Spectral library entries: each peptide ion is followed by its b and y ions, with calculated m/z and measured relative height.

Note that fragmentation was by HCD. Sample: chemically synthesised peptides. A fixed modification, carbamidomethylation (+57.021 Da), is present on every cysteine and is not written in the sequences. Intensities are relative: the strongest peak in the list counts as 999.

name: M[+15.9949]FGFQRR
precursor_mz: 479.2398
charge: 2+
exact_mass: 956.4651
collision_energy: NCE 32
#m/e  Relative intensity  label
175.119  999  y1
295.111  179  b2
303.677  52  y4^2
331.220  62  y2
332.188  212  y5^2
352.133  109  b3
392.184  115  b6^2
405.722  475  y6^2
459.279  64  y3
606.347  42  y4

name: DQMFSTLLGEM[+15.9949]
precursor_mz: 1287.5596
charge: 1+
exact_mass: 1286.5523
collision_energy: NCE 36
#m/e  Relative intensity  label
166.053  444  y1
244.093  999  b2
295.096  125  y2
352.117  381  y3
375.133  882  b3
465.201  430  y4
522.202  420  b4
578.285  127  y5
609.234  58  b5
679.333  43  y6
710.281  74  b6
766.365  18  y7
823.365  78  b7
936.450  25  b8

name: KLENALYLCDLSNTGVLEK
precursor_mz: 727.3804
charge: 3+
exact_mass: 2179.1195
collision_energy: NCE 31
#m/e  Relative intensity  label
147.113  158  y1
242.186  19  b2
276.155  177  y2
335.200  25  b6^2
371.229  91  b3
389.239  428  y3
416.732  50  b7^2
473.274  22  b8^2
485.272  73  b4
488.308  73  y4
545.329  240  y5
556.309  192  b5
618.300  41  y11^2
646.377  219  y6
669.393  599  b6
674.842  26  y12^2
756.374  20  y13^2
760.420  346  y7
832.456  957  b7
847.452  999  y8
945.540  456  b8
960.536  301  y9
1075.563  373  y10
1105.571  55  b9
1220.598  417  b10
1235.594  241  y11
1333.682  38  b11
1348.678  32  y12

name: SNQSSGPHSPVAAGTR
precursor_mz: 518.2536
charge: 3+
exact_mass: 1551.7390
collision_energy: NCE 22
#m/e  Relative intensity  label
175.119  53  y1
202.082  336  b2
238.135  41  y5^2
330.141  127  b3
333.188  52  y3
336.195  79  y7^2
404.225  41  y4
417.173  56  b4
441.689  41  b9^2
475.262  124  y5
496.767  87  y10^2
525.278  230  y11^2
568.794  333  y12^2
612.310  999  y13^2
639.297  56  b14^2
671.383  62  y7
676.339  702  y14^2
689.821  51  b15^2
733.361  53  y15^2